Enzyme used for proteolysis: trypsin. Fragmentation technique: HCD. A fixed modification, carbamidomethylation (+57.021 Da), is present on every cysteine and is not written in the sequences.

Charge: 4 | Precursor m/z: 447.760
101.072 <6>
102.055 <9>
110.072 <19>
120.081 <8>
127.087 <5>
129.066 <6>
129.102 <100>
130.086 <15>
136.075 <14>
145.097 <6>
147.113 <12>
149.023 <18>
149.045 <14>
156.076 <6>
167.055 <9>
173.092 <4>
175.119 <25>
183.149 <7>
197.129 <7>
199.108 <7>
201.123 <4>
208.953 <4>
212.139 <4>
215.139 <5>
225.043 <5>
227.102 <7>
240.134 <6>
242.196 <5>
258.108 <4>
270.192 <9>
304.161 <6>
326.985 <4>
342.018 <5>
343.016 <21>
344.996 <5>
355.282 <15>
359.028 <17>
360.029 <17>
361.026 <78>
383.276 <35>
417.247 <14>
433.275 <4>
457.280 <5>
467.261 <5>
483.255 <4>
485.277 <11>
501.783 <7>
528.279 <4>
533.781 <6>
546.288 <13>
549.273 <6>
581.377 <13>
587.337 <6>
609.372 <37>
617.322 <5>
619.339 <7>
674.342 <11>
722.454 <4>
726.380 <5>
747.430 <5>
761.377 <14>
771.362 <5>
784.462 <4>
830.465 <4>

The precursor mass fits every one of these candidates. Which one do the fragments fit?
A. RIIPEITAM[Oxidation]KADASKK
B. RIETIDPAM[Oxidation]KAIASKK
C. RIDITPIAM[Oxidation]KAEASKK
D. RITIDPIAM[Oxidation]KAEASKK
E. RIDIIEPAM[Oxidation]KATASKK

Pick A, RIIPEITAM[Oxidation]KADASKK. How many b and y ions match? 11 for A, 4 for B, 4 for C, 4 for D and 5 for E.

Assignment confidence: 90%
Explained peaks: 102.055: imm(E), 127.087: b2-NH3 2+, 129.102: y1-H2O, 130.086: y1-NH3, 145.097: y4 3+, 147.113: y1, 242.196: a2, 258.108: int. ADA, 270.192: b2, 355.282: a3, 383.276: b3, 433.275: y4, 483.255: y9 2+, 501.783: y10-CH4SO 2+, 533.781: y10 2+, 581.377: a5, 609.372: b5, 619.339: y6, 722.454: b6, 747.430: y7